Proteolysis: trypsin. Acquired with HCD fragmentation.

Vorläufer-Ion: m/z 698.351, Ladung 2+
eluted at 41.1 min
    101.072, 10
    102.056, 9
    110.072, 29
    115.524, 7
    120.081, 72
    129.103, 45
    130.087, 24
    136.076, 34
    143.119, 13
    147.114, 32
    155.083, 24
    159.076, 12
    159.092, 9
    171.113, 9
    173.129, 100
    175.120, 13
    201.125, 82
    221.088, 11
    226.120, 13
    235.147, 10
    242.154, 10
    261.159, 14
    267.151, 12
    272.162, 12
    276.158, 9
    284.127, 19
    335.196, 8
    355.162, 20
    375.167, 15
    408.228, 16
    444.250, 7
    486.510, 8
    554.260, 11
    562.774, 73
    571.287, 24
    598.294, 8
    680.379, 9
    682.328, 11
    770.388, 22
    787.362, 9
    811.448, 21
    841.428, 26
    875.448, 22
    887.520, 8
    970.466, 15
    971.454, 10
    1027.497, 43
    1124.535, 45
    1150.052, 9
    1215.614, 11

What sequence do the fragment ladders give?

With a charge of 2+, the precursor at m/z 698.351 amounts to 1394.687 Da as a neutral molecule.

y-ion series, C-terminus onward, starting at 19.018 (water plus a proton):
y1 147.114: +128.096 = K
y2 261.159: +114.045 = N
y3 408.228: +147.069 = F
y4 571.287: +163.059 = Y
y6 770.388: +199.101 = a gap, perhaps A + Q
y7 841.428: +71.040 = A
y8 970.466: +129.038 = E
y9 1027.497: +57.031 = G
y10 1124.535: +97.038 = P
End of the y ladder to MH+: 271.16 = an unresolved gap

b ladder as read from the N-terminus, with a proton (1.007) as the base:
b2 201.125: +200.118 = a gap, perhaps L/I + S, or T + V
b3 272.162: +71.037 = A

So far the sequence reads [gap 200.118]APGEA[gap 199.101]YFNK, with masses in place of the unread parts.

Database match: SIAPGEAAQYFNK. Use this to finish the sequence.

SI accounts for the 200.118 gap (calc. 200.116).
AQ accounts for the 199.101 gap (calc. 199.096).
The peptide's calculated mass is 1394.683 Da.

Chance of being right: 0.99
Interpreted peaks: 101.072 is Imm-Q; 102.056 is Imm-E; 120.081 is Imm-F; 129.103 is y1-H2O; 130.087 is y1-NH3; 136.076 is Imm-Y; 147.114 is y1; 155.083 is PG internal; 173.129 is a2; 201.125 is b2; 226.120 is APG internal; 261.159 is y2; 272.162 is b3; 284.127 is PGE internal; 355.162 is APGE internal; 408.228 is y3; 554.260 is y4-NH3; 562.774 is y10^2; 571.287 is y4; 598.294 is y11^2; 682.328 is y5-NH3; 770.388 is y6; 841.428 is y7; 970.466 is y8; 971.454 is b10-NH3; 1027.497 is y9; 1124.535 is y10